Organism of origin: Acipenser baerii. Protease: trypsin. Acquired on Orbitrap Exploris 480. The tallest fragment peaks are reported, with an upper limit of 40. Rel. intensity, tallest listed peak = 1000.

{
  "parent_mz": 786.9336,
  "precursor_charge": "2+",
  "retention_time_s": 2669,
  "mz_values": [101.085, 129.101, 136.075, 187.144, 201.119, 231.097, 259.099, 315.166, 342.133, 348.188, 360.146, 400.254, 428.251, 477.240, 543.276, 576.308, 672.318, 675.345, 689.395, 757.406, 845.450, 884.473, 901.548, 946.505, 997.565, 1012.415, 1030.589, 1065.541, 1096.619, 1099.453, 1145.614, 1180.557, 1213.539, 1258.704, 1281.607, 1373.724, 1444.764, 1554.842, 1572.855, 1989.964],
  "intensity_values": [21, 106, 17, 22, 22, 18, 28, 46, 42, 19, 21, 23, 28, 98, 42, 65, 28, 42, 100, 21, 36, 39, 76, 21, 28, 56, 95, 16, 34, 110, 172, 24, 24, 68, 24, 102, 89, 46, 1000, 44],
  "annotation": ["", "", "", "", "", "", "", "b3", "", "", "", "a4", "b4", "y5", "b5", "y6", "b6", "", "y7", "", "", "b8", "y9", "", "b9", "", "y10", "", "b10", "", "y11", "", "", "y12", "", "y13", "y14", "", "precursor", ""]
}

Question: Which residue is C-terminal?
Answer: Arginine [R].

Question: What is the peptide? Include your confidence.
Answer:
#1 KADIDEIVLVGGSTR | confident

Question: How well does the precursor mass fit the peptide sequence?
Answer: Error in ppm: +0.5 (calculated m/z 786.9332).

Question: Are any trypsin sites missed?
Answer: The count is 1, after K1.